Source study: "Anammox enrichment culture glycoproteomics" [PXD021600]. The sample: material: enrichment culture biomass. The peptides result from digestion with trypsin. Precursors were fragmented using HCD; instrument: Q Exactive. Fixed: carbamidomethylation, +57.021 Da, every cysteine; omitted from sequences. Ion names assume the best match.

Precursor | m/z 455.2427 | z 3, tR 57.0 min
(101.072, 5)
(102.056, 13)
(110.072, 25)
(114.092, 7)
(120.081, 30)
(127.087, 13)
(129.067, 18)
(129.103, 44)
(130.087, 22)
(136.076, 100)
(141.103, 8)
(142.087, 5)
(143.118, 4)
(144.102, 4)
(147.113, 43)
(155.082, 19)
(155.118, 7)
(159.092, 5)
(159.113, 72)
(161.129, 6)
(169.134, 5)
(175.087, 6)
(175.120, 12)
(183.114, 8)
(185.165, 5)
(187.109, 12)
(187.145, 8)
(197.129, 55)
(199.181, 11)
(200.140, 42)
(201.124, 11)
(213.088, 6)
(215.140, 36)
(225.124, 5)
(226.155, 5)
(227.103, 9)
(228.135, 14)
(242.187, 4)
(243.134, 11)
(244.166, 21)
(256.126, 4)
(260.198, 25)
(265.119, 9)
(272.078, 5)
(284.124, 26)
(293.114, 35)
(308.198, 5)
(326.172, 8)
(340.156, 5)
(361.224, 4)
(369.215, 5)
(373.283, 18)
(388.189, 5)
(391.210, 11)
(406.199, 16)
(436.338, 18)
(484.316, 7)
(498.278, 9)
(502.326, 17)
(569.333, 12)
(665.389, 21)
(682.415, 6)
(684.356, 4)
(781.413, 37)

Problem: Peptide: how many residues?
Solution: The peptide has 12 residues.

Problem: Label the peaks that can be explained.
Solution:
y1 +R: 175.120
y3 +VS: 361.224
y4 +H: 498.278
y5 +W: 684.356
y6 +P: 781.413
y6^2+: 391.210
b2 +SV: 187.109
a2: 159.113
immonium E: 102.056
immonium H: 110.072
immonium W: 159.092

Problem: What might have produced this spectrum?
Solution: SVGPEIPWHVSR
Certainty: 99%

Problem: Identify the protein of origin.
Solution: Putative pyruvate formate lyase activating enzyme 1 (PflA, Q1PZP2, Kuenenia stuttgartiensis), residues 240 to 251; number of other genes with the same peptide: 1.